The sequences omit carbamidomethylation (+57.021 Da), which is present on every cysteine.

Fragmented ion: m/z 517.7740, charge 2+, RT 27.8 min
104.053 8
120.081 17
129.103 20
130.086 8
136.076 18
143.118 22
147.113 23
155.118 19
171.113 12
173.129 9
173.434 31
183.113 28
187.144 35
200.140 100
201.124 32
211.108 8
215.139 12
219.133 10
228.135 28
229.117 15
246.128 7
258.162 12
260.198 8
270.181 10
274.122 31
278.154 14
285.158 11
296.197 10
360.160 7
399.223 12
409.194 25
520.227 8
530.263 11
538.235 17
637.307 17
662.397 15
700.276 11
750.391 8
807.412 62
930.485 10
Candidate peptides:
#1 NLGLVEMMK: 99%
PTMs: none
Elemental formula: C44H79N11O13S2
Mass error: +3.3 ppm
Explained intensity: 61%
Precursor neutral mass: 1033.533 Da
Order not shown by the fragments: N1-L2
Peak labels:
104.053 8 immonium M
120.081 17 unassigned
129.103 20 y1-H2O+
130.086 8 y1-NH3+
136.076 18 unassigned
143.118 22 internal-LG-CO
147.113 23 y1+
155.118 19 unassigned
171.113 12 internal-LG
173.129 9 unassigned
173.434 31 unassigned
183.113 28 unassigned
187.144 35 unassigned
200.140 100 a2+
201.124 32 internal-VE-CO
211.108 8 b2-NH3+
215.139 12 unassigned
219.133 10 unassigned
228.135 28 b2+
229.117 15 internal-VE
246.128 7 unassigned
258.162 12 unassigned
260.198 8 unassigned
270.181 10 internal-GLV
274.122 31 unassigned
278.154 14 y2+
285.158 11 b3+
296.197 10 unassigned
360.160 7 internal-VEM
399.223 12 internal-GLVE
409.194 25 y3+
520.227 8 y4-H2O+
530.263 11 unassigned
538.235 17 y4+
637.307 17 y5+
662.397 15 unassigned
700.276 11 unassigned
750.391 8 y6+
807.412 62 y7+
930.485 10 unassigned

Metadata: Sampled organism(s): Arabidopsis thaliana. Sample conditions: strain: T87 cell line; material: cultured cells; genotype: stably expressing 3xFLAG-10xHis-NRPE1 and GFP; extract: anti-FLAG affinity purified Pol V complex; medium: JPL3 medium. Digested with trypsin. Fragmentation was carried out by HCD, with Q Exactive as the instrument.